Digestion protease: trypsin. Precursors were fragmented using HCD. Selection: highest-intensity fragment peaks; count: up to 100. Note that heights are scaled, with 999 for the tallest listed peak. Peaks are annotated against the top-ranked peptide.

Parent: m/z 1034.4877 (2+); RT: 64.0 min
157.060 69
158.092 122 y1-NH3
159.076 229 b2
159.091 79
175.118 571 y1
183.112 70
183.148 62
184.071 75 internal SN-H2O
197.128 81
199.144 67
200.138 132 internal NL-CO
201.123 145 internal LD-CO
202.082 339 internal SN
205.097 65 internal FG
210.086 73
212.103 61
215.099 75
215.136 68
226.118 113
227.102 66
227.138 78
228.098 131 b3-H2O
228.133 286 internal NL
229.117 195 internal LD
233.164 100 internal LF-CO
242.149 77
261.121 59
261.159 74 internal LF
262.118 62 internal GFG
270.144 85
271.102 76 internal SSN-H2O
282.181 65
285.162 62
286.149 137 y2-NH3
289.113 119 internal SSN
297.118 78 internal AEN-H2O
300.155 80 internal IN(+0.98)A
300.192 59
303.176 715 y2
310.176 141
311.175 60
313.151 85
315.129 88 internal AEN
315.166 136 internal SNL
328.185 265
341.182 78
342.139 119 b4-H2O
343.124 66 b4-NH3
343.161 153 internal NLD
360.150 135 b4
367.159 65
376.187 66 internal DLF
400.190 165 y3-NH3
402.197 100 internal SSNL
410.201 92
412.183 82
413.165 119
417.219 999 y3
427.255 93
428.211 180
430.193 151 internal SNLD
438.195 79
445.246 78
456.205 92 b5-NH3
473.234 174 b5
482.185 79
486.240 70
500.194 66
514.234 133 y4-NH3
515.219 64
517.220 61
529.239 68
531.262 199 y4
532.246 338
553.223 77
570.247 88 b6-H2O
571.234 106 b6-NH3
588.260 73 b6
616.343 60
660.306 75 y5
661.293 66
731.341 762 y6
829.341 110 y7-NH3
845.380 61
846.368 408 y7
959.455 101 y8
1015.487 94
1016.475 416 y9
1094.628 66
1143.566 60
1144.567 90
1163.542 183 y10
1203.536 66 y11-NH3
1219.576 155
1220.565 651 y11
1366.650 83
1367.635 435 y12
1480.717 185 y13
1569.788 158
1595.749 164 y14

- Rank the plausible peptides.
  1) ASSNLDLFGFGIN(+0.98)AENNQR (prob. 85%)
2) ASSNLDLFGFGINAEN(+0.98)NQR (prob. 5%)
3) ASSNLDLFGFGINAENN(+0.98)QR (prob. 5%)

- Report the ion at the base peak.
  The peak at m/z 417.219 is y3: the last 3 residues (NQR), charge 1+.

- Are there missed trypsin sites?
  It has none.